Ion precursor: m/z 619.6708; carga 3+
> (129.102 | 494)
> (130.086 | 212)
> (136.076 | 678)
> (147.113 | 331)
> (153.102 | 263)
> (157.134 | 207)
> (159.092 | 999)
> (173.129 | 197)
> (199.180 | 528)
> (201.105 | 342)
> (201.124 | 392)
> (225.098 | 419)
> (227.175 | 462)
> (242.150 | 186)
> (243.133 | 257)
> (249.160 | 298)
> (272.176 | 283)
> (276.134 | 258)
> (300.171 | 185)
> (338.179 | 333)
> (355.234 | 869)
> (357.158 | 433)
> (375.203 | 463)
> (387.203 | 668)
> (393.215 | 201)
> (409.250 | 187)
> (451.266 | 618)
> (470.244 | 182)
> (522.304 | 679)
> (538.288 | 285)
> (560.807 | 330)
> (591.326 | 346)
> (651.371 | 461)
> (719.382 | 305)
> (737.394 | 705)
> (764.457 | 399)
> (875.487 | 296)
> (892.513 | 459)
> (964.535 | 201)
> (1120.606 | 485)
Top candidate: HSLIASQPMQIIEYVK (99%)
PTMs: none | Precursor error: +2.1 ppm | Share of listed intensity explained: 71% | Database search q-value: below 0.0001 | From protein: EGF-like domain-containing protein (NEMVEDRAFT_v1g213913, A7SKZ9) | Residues: 837-852 | Observed mass: 1855.991 Da
Fragment matches: internal QII 355.234, b7 737.394, b5 522.304, imm Y 136.076, b4 451.266, internal LI-CO 199.180, y1-H2O 129.102, y9 1120.606, internal LI 227.175, y5 651.371, y7 892.513, internal QPM 357.158, b2 225.098, y6 764.457, internal SL 201.124, b6-H2O 591.326, b3 338.179, y1 147.113, y9++ 560.807, b7-H2O 719.382, y7-NH3 875.487, y4 538.288, internal IE 243.133, y1-NH3 130.086, internal SL-CO 173.129, internal QI 242.150, internal PMQI 470.244

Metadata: Sample: Nematostella vectensis. The protease used was trypsin. Setup: Q Exactive, HCD.